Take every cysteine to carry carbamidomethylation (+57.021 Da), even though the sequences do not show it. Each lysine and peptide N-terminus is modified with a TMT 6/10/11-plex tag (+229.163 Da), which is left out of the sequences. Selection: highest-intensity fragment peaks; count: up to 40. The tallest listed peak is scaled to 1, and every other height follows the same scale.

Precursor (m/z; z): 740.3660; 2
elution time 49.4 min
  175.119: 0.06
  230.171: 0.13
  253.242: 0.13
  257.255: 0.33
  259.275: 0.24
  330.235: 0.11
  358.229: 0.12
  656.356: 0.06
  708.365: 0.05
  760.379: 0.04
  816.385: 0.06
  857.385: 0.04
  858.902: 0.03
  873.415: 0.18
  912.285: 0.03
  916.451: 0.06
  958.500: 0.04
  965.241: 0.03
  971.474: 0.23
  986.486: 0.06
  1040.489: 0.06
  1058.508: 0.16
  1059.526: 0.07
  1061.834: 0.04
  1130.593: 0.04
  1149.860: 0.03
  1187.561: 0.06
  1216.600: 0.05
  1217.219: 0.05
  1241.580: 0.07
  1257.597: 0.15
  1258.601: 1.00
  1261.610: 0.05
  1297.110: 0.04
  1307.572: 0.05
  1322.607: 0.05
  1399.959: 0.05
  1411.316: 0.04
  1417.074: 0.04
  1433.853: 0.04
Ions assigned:
m/z 175.119: y1
m/z 230.171: tag ion
m/z 330.235: a1
m/z 358.229: b1
m/z 656.356: b4
m/z 708.365: prec-CH4SO^2+
m/z 760.379: y7-CH4SO
m/z 816.385: b5
m/z 873.415: b6
m/z 958.500: a7
m/z 971.474: y9-CH4SO
m/z 986.486: b7
m/z 1058.508: y10-CH4SO
Proposed sequence: QSPNCGLTAM[+15.9949]R
Certainty: high, 99%
Chemical formula: C56[13C]4H103N18[15N]O20S2 | Theoretical neutral mass: 1478.7173 Da | Precursor mass error: +0.1 ppm | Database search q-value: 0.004 | Precursor neutral mass: 1478.717 Da

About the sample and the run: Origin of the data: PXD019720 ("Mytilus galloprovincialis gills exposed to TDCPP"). The sample under study is from Mytilus galloprovincialis. Sample details: run type: fraction series; material: gills; mixed conditions: control, solvent control (acetone) and TDCPP 10 µg/L at 7 and 28 days; extract: high pH reversed-phase peptide fraction; fraction: fraction 5. Enzyme: trypsin. The mass spectrometer used for acquisition was LTQ Orbitrap Elite.